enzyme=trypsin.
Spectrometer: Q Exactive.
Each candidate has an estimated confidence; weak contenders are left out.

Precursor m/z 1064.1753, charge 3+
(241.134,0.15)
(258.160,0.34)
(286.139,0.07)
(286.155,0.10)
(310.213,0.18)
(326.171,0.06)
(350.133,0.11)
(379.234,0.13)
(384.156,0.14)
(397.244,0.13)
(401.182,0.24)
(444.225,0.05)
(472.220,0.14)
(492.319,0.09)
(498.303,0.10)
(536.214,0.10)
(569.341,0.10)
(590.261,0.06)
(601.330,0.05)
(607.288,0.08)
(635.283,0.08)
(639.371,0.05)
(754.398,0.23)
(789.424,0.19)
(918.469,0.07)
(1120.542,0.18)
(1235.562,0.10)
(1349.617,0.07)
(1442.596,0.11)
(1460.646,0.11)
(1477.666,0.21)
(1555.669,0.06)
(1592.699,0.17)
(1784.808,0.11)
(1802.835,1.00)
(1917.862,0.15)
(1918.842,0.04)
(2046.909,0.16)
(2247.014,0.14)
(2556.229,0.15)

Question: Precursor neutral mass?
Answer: 3189.504 Da, i.e. (m/z − 1.00728) × 3.

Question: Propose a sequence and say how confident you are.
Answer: WVDAYPIVSIEDPLDQNDW(ox)EGYAHITK [high, 90%]

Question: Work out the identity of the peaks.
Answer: 498.303 y4+; 569.341 y5+; 789.424 y7+; 918.469 y8+; 1120.542 y9+; 1235.562 y10+; 1349.617 y11+; 1477.666 y12+; 1592.699 y13+; 1802.835 y15+; 1917.862 y16+; 2046.909 y17+; 2247.014 y19+; 2556.229 y22+; 286.155 b2+; 401.182 b3+; 472.220 b4+; 635.283 b5+; 1460.646 y12-NH3+; 258.160 a2+; 444.225 a4+; 607.288 a5+; 286.139 VDA internal; 310.213 PIV internal; 326.171 DPL internal; 350.133 DAY internal; 397.244 PIVS internal; 639.371 PIVSIE internal

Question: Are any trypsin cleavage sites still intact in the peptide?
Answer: Missed cleavages: none.